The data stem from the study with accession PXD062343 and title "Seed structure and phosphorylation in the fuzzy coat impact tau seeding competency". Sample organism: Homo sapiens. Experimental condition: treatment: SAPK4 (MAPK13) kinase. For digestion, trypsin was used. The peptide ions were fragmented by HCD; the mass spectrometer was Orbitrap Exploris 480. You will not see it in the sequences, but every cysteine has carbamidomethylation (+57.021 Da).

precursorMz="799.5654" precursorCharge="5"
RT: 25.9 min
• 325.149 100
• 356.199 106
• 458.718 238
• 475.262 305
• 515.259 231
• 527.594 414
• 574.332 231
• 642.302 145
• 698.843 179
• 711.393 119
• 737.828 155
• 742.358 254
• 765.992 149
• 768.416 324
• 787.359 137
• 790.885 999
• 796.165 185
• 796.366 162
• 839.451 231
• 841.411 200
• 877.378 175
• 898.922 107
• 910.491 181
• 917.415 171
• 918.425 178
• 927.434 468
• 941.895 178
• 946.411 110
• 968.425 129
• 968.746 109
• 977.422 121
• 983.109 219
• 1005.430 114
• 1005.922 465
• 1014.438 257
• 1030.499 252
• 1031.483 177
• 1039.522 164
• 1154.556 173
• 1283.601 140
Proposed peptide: QAAAQPHTEIPEGTTAEEAGIGDTPSLEDEAAGHVTQAR and a calcium ion in place of two protons (+37.947 Da), position not fixed by the fragments
Confidence: tentative
Peak labels: b4-NH3 325.15, y6++ 356.20, b9-H2O++ 458.72, y4 475.26, b10-H2O++ 515.26, y15+++ 527.59, y5 574.33, y12++ 642.30, y13++ 698.84, y6 711.39, y14++ 742.36, y7 768.42, y15++ 790.89, prec-NH3^5 796.17, prec-NH3^5 13C 796.37, y8 839.45, y16++ 841.41, b17-NH3++ 877.38, y17++ 898.92, y9 910.49, b9-NH3 917.42, y18-H2O++ 918.43, y18++ 927.43, b18-NH3++ 941.90, b19-NH3++ 977.42, y29+++ 983.11, b20-H2O++ 1005.43, b20-NH3++ 1005.92, b20++ 1014.44, b10-NH3 1030.50, y10 1039.52, y11 1154.56, y12 1283.60